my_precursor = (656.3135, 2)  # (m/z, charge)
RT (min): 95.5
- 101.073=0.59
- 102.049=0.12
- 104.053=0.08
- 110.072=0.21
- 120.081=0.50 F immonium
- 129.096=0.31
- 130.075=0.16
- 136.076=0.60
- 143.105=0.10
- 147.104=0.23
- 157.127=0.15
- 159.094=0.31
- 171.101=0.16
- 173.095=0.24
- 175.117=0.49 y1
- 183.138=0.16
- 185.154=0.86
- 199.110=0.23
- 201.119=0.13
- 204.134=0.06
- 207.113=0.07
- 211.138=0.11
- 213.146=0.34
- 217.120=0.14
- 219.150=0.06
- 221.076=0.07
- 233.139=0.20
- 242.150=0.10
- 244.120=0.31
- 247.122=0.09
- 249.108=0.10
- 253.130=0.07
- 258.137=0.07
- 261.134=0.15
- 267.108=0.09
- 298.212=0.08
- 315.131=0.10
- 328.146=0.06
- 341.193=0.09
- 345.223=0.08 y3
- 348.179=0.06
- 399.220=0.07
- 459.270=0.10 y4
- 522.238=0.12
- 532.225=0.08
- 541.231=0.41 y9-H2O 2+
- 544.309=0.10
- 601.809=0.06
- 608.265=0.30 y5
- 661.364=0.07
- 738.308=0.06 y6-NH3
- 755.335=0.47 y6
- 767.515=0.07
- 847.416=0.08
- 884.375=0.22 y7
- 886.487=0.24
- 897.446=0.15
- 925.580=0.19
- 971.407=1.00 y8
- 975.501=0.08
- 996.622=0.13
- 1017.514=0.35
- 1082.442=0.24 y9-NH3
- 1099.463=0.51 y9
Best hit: VLQSEFC(+45.99)NAVR
Reliability: 0.99
Next best: n/a
Mods: methylthio (MMTS) blocking on C7
Mass error: +1.0 ppm
Explained intensity: 33%
Backbone bonds with an ion: 8 of 10
Source protein: Protein lin-7 homolog C (LIN7C, Q5F425)
Residues: 41-51
Protein's organism: Gallus gallus
Precursor neutral mass: 1310.612 Da
Order not shown by the fragments: V1-L2, A9-V10

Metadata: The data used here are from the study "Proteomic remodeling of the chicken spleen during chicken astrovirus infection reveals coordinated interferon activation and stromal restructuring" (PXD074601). The sample under study is from Gallus gallus. Conditions of this sample: strain: specific-pathogen-free White Leghorn; material: spleen; time: 4 days post-infection. The peptides result from digestion with trypsin. Instrument | Q Exactive.